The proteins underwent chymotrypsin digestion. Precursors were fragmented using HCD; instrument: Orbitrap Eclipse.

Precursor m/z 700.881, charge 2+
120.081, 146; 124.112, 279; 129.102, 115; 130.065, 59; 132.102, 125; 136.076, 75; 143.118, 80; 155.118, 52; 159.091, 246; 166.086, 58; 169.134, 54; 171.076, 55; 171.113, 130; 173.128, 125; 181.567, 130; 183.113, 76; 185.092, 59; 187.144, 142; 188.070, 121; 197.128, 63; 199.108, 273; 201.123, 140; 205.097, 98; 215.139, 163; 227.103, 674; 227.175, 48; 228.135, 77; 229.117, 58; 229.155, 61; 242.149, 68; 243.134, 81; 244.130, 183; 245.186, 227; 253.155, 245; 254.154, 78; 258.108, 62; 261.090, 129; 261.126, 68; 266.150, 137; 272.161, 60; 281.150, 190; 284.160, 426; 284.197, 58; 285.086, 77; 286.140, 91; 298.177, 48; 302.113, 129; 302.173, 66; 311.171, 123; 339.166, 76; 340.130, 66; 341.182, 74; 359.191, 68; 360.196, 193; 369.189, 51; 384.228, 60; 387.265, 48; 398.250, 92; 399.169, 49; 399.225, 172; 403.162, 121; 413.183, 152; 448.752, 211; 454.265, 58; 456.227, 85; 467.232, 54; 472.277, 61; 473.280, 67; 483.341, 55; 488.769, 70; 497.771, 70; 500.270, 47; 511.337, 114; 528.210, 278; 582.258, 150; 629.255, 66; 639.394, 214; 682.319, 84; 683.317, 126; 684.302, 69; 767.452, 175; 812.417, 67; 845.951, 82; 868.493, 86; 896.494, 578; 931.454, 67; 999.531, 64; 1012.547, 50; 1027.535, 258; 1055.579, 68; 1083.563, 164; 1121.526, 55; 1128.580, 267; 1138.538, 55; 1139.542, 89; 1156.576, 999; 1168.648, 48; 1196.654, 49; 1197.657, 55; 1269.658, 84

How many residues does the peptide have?
Length: 11 residues.

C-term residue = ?
The residue is leucine or isoleucine (L/I).

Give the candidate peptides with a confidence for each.
- RLQLQQEMELL, 0.99

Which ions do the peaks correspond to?
132.102 -> y1 | 227.175 -> y2-H2O | 245.186 -> y2 | 384.228 -> b6^2 | 398.250 -> b3 | 448.752 -> b7^2 | 483.341 -> a4 | 511.337 -> b4 | 639.394 -> b5 | 767.452 -> b6 | 896.494 -> b7 | 1027.535 -> b8 | 1128.580 -> a9 | 1139.542 -> b9-NH3 | 1156.576 -> b9 | 1269.658 -> b10

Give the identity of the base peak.
The annotation at m/z 1156.576 is b9, which stands for the first 9 residues (RLQLQQEME), charge 1+.

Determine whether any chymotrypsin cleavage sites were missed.
Count: 3. Location: after L2, L4 and L10.